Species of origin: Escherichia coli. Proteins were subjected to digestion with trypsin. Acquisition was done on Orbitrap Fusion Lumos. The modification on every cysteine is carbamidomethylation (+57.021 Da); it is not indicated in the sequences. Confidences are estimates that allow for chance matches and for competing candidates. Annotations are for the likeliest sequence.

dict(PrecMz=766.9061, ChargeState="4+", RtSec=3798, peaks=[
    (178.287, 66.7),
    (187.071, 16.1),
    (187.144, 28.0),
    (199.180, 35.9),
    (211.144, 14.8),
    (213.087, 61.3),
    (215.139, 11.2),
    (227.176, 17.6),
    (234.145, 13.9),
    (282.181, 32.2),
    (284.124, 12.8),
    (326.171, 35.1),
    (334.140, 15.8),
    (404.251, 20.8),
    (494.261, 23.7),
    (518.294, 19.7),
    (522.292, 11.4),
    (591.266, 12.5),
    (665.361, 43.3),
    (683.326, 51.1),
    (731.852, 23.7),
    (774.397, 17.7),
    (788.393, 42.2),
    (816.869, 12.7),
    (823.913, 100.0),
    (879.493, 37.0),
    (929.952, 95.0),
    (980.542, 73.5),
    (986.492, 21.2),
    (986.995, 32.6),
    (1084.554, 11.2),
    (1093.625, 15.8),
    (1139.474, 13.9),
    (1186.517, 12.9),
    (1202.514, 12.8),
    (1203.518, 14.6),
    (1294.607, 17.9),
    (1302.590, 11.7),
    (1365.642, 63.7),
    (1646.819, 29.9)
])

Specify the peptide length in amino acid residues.
28 residues in total.

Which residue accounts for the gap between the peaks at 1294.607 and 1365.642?
The residue matching the gap of 71.035 is alanine (A), residue mass 71.037.

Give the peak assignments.
823.913 b15++, 929.952 b17++, 980.542 y9+, 1365.642 b12+, 213.087 int. PD, 683.326 b12++, 665.361 y6+, 788.393 b14++, 879.493 y8+, 199.180 a2+, 326.171 int. PDL, 986.995 b18++ isotope, 282.181 int. IAP, 1646.819 b15+, 187.144 int. LT-CO, 494.261 int. PLAPD, 731.852 b13++, 986.492 b18++, 404.251 y4+, 518.294 y5+, 1294.607 b11+, 227.176 b2+, 187.071 int. DA, 1093.625 y10+, 211.144 int. PL, 234.145 y2+, 284.124 int. APD, 591.266 b10++, 1084.554 b20-H2O++, 215.139 int. LT

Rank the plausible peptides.
#1 ILYDDAEHHSIAPLAPDLLTITFNGLSK	0.99